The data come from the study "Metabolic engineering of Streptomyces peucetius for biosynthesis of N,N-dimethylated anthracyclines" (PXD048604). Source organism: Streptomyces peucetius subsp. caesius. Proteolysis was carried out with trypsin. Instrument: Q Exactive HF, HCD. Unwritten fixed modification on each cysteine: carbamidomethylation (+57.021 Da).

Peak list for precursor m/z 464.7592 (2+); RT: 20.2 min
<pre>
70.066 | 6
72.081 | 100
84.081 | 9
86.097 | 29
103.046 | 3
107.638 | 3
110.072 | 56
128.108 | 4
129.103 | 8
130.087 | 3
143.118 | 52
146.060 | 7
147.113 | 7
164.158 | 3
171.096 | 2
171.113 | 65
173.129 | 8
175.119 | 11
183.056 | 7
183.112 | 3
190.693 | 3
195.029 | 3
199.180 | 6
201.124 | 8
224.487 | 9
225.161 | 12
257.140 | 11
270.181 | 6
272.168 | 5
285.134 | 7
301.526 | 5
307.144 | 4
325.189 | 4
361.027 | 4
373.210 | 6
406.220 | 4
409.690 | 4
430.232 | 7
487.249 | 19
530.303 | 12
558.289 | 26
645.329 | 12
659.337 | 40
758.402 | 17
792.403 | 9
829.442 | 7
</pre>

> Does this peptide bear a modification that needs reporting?
No, none to report.

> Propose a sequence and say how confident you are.
1. VAVTAGGPEK (99%)

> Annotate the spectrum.
70.066 (imm. P), 72.081 (imm. V), 84.081 (imm. K-NH3), 129.103 (y1-H2O), 130.087 (y1-NH3), 143.118 (a2), 147.113 (y1), 171.113 (b2), 173.129 (int. VT-CO), 183.112 (int. VT-H2O), 201.124 (int. VT), 270.181 (b3), 373.210 (y3), 406.220 (y9-H2O 2+), 430.232 (y4), 487.249 (y5), 558.289 (y6), 659.337 (y7), 758.402 (y8), 829.442 (y9)

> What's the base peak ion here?
Assignment for m/z 72.081: imm. V, i.e. the immonium ion of valine.

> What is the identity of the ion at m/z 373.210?
The ion y3 accounts for m/z 373.210: the last 3 residues (PEK), charge 1+.

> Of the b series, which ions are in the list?
b2 and b3.

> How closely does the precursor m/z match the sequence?
The m/z should be 464.7585 in theory, so the error is +1.4 ppm.